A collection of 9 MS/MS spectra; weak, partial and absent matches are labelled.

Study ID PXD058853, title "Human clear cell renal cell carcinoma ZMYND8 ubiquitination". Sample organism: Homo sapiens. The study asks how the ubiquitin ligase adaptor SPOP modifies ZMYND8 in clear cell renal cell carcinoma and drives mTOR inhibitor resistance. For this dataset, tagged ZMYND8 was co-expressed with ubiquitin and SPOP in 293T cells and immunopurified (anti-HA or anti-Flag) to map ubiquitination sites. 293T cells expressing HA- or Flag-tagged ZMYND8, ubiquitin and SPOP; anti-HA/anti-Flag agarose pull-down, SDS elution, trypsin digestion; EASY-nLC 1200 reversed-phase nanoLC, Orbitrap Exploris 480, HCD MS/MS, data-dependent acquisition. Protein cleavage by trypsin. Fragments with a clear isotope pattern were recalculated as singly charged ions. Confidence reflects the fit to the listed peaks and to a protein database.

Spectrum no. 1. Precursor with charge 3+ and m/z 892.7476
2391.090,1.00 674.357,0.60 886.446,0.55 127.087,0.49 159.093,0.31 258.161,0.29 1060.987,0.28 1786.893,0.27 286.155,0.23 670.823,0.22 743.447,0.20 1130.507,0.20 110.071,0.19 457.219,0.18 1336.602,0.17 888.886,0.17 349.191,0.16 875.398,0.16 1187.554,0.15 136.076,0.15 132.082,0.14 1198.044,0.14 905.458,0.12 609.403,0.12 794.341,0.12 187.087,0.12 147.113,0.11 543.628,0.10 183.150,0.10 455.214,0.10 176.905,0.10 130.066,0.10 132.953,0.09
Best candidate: VWGNVGTVEWADPIEDPDPEVMAK with a sodium ion in place of a proton (+21.982 Da); the site is not settled [0.40] or something unlisted [0.60]
Observed mass: 2675.221 Da
Identified fragments:
| m/z | ion |
|---|---|
| 147.11 | y1+ |
| 159.09 | imm. W |
| 258.16 | a2+ |
| 286.16 | b2+ |
| 349.19 | y3+ |
| 455.21 | internal DPIE |
| 457.22 | b4+ |
| 670.82 | y12++ |
| 674.36 | y6+ |
| 886.45 | y8+ |
| 1060.99 | y19++ |
| 1130.51 | y10+ |
| 1336.60 | b12+ |
| 2391.09 | y22+ |

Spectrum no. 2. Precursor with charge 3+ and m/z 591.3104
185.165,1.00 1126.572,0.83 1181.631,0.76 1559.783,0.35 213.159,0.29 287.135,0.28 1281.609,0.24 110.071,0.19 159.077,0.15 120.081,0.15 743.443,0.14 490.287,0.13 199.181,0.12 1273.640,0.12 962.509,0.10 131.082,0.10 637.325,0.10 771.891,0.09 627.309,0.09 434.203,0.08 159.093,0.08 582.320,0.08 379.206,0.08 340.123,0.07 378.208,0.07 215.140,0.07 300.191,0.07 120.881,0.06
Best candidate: LVSAQFPIDHFTHIF [0.80] or something unlisted [0.20]
Observed mass: 1770.909 Da
Identified fragments:
| m/z | ion |
|---|---|
| 110.07 | imm. H |
| 120.08 | imm. F |
| 131.08 | internal SA-CO |
| 159.08 | internal SA |
| 185.17 | a2+ |
| 213.16 | b2+ |
| 287.14 | internal SAQ |
| 300.19 | b3+ |
| 434.20 | internal SAQF |
| 637.33 | y10++ |
| 1126.57 | y9+ |
| 1273.64 | y10+ |
| 1559.78 | y13+ |

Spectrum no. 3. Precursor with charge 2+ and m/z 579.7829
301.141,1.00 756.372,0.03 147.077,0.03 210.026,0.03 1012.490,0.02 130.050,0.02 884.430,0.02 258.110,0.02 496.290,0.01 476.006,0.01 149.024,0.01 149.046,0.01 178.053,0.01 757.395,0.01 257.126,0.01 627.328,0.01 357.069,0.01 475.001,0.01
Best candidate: RPLEMEQQQ [0.90]
Taxon: Homo sapiens
Observed mass: 1157.551 Da
Specificity: one end was not made by the enzyme
Identified fragments:
| m/z | ion |
|---|---|
| 130.05 | y1-NH3+ |
| 147.08 | y1+ |
| 257.13 | y2-H2O+ |
| 258.11 | y2-NH3+ |
| 496.29 | b4+ |
| 627.33 | b5+ |
| 756.37 | b6+ |
| 884.43 | b7+ |
| 1012.49 | b8+ |

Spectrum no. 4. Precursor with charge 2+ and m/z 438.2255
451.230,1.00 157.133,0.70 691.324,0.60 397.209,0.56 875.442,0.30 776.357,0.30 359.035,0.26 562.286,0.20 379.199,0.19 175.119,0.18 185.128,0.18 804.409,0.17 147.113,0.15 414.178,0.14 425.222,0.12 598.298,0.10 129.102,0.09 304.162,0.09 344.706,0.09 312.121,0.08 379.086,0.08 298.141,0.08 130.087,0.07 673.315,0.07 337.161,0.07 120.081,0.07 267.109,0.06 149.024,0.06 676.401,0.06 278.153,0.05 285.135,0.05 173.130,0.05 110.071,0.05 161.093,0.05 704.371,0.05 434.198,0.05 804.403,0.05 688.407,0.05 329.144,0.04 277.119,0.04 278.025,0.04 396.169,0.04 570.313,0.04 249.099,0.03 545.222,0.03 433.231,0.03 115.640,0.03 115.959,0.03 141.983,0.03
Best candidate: AIEHFMK [0.99]
Taxon: Homo sapiens
Observed mass: 874.436 Da
Specificity: one end was not made by the enzyme
Identified fragments:
| m/z | ion |
|---|---|
| 110.07 | imm. H |
| 120.08 | imm. F |
| 129.10 | y1-H2O+ |
| 130.09 | y1-NH3+ |
| 147.11 | y1+ |
| 157.13 | a2+ |
| 185.13 | b2+ |
| 249.10 | internal EH-H2O |
| 267.11 | internal EH |
| 278.15 | y2+ |
| 285.14 | internal HF |
| 337.16 | y5-H2O++ |
| 396.17 | internal EHF-H2O |
| 414.18 | internal EHF |
| 425.22 | y3+ |
| 451.23 | b4+ |
| 545.22 | internal EHFM |
| 562.29 | y4+ |
| 598.30 | b5+ |
| 673.32 | y5-H2O+ |
| 691.32 | y5+ |
| 804.41 | y6+ |
| 875.44 | precursor+ |

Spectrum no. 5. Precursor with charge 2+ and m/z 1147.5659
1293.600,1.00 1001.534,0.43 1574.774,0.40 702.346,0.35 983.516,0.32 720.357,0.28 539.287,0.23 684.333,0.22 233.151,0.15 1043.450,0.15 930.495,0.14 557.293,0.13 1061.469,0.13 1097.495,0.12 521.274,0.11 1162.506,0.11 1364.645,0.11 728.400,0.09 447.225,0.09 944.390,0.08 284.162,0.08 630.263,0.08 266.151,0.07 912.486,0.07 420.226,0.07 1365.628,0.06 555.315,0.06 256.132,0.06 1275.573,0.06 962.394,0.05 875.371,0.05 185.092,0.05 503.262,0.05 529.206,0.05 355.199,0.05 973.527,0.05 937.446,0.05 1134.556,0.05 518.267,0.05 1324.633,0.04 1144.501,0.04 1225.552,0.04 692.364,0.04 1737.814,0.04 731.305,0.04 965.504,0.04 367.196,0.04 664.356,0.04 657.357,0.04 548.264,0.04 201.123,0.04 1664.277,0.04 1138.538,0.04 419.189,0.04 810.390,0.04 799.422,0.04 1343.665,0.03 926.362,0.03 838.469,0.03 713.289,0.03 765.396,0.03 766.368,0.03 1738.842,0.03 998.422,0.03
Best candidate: TTAPSVYPLAPVC(+57.02)GDTTGSSVTL [0.90]
Observed mass: 2293.117 Da
Specificity: one end was not made by the enzyme
Identified fragments:
| m/z | ion |
|---|---|
| 185.09 | b2-H2O+ |
| 201.12 | internal VT |
| 233.15 | y2+ |
| 256.13 | b3-H2O+ |
| 266.15 | internal PSV-H2O |
| 284.16 | internal PSV |
| 355.20 | internal APSV |
| 447.23 | internal PSVY |
| 529.21 | internal PVC(+57.02)GD |
| 539.29 | b6-H2O+ |
| 557.29 | b6+ |
| 657.36 | internal PSVYPL |
| 664.36 | y7+ |
| 692.36 | a7+ |
| 702.35 | b7-H2O+ |
| 720.36 | b7+ |
| 765.40 | y8+ |
| 912.49 | b9-H2O+ |
| 930.50 | b9+ |
| 937.45 | y10+ |
| 983.52 | b10-H2O+ |
| 1001.53 | b10+ |
| 1097.50 | y11+ |
| 1275.57 | y13-H2O+ |
| 1293.60 | y13+ |
| 1364.65 | y14+ |
| 1574.77 | y16+ |
| 1737.81 | y17+ |

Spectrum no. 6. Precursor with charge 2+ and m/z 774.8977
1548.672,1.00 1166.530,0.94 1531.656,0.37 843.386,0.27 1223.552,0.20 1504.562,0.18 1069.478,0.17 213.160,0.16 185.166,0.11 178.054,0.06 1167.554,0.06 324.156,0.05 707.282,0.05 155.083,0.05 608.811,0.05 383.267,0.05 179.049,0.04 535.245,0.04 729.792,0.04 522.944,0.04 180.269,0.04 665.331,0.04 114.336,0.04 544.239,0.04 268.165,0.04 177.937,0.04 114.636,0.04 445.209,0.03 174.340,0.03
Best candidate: LVLGPPEPPFSHVC(+57.02) [0.90]
Taxon: Homo sapiens
Observed mass: 1547.781 Da
Specificity: one end was not made by the enzyme
Identified fragments:
| m/z | ion |
|---|---|
| 155.08 | internal GP |
| 179.05 | y1+ |
| 185.17 | a2+ |
| 213.16 | b2+ |
| 268.17 | internal LGP |
| 324.16 | internal PPE |
| 383.27 | b4+ |
| 535.25 | y9++ |
| 665.33 | internal PPEPPF |
| 843.39 | y7+ |
| 1069.48 | y9+ |
| 1166.53 | y10+ |
| 1223.55 | y11+ |

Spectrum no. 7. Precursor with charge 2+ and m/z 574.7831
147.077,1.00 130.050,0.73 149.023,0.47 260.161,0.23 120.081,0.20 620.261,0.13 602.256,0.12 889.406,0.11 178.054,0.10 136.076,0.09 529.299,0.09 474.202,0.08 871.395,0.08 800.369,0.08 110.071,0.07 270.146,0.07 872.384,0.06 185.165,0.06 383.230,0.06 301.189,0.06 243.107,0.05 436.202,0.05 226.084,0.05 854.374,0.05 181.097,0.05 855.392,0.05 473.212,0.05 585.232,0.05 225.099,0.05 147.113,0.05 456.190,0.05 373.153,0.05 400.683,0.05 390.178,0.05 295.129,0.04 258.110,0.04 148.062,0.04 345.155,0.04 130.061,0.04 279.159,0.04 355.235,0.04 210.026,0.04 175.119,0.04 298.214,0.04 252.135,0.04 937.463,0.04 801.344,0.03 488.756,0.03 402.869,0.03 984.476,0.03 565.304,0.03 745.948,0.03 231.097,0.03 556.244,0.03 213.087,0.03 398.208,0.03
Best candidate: QNFTEPTAIQ [0.99]
Taxon: Homo sapiens
Observed mass: 1147.552 Da
Specificity: one end was not made by the enzyme
Identified fragments:
| m/z | ion |
|---|---|
| 120.08 | imm. F |
| 130.05 | y1-NH3+ |
| 147.08 | y1+ |
| 213.09 | internal TE-H2O |
| 225.10 | b2-H2O+ |
| 226.08 | b2-NH3+ |
| 231.10 | internal TE |
| 243.11 | b2+ |
| 252.14 | internal PTA-H2O |
| 260.16 | y2+ |
| 270.15 | internal PTA |
| 373.15 | b3-NH3+ |
| 383.23 | internal PTAI |
| 390.18 | b3+ |
| 473.21 | b4-H2O+ |
| 474.20 | b4-NH3+ |
| 529.30 | y5+ |
| 602.26 | b5-H2O+ |
| 801.34 | b7-NH3+ |
| 871.40 | b8-H2O+ |
| 872.38 | b8-NH3+ |
| 889.41 | b8+ |
| 984.48 | b9-H2O+ |

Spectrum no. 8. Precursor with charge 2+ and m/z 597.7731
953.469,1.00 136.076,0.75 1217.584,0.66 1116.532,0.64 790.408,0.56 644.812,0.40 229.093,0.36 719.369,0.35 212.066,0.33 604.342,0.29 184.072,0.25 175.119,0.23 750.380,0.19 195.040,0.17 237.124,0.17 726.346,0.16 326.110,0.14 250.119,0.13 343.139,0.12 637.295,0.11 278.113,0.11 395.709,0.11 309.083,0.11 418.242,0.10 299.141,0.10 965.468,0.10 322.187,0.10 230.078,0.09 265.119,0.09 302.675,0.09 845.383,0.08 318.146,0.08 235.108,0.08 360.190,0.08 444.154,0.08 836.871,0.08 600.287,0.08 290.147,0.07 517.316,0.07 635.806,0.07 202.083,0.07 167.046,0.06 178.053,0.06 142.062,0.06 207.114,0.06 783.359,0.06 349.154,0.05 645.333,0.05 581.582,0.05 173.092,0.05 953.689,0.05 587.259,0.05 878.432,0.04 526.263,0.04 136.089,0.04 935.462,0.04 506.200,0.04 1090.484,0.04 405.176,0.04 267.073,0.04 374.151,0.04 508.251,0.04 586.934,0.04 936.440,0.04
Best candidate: NDSQIEADFR [0.90]
Taxon: Homo sapiens
Observed mass: 1193.532 Da
Specificity: one end was not made by the enzyme
Identified fragments:
| m/z | ion |
|---|---|
| 175.12 | y1+ |
| 202.08 | a2+ |
| 212.07 | b2-H2O+ |
| 230.08 | b2+ |
| 322.19 | y2+ |
| 508.25 | y4+ |
| 637.30 | y5+ |
| 750.38 | y6+ |
| 878.43 | y7+ |
| 965.47 | y8+ |

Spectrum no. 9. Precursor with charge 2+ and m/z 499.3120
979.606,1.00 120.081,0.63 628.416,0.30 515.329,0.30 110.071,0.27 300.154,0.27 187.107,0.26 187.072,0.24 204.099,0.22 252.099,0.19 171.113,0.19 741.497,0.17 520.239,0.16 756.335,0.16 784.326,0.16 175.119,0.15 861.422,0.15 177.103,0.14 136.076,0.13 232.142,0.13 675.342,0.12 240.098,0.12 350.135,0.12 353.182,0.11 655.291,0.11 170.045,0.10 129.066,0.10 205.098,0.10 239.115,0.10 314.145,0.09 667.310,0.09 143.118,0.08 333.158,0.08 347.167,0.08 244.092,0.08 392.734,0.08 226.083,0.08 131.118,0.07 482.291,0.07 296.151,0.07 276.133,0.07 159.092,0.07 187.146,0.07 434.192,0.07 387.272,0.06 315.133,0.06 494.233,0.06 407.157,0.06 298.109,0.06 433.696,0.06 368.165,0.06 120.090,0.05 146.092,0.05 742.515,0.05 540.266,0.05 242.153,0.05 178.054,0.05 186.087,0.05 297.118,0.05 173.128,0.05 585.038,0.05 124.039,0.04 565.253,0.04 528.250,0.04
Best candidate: QQLIQVIR [0.99]
Taxon: Homo sapiens
Observed mass: 996.609 Da
Specificity: one end was not made by the enzyme
Identified fragments:
| m/z | ion |
|---|---|
| 175.12 | y1+ |
| 239.12 | b2-H2O+ |
| 240.10 | b2-NH3+ |
| 353.18 | b3-NH3+ |
| 387.27 | y3+ |
| 515.33 | y4+ |
| 628.42 | y5+ |
| 741.50 | y6+ |